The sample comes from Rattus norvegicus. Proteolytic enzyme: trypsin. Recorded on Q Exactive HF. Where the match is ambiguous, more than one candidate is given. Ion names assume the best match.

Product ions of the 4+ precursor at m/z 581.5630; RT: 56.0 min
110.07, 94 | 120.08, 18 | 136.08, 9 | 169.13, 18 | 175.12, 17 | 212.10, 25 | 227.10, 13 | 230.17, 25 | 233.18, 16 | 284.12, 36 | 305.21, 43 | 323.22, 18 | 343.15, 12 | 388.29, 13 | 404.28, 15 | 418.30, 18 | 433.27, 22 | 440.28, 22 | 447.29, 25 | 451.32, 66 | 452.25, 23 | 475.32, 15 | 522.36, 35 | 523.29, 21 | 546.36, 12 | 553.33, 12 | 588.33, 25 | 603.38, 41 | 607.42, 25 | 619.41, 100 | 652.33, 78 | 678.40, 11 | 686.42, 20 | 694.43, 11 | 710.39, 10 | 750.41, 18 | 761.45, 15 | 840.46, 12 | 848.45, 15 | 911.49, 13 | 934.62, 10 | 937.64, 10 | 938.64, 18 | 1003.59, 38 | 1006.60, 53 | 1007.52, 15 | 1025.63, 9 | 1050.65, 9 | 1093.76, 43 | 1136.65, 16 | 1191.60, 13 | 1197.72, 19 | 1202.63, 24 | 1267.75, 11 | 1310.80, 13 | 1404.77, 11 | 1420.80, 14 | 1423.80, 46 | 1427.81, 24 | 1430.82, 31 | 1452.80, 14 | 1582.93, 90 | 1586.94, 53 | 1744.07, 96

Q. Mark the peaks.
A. internal-PEG = 284.12, cleaved tag = 305.21, y1 = 451.32, b1 = 452.25, y2 = 522.36, b2 = 523.29, b3-CH4SO = 588.33, y3 = 619.41, b3 = 652.33, b5 = 848.45, b9 = 1191.60

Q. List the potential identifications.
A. [TMTpro]-M[Oxidation]AEPVSAGQPEGMVPAK[TMTpro], 98%

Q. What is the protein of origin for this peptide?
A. G protein-regulated inducer of neurite outgrowth 1 (Gprin1, A0A8I6AJM0), residues 312 to 328.

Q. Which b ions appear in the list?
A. b1, b2, b3, b5 and b9.

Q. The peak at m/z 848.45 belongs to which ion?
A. The signal at m/z 848.45 is annotated b5: the first 5 residues (MAEPV), charge 1+.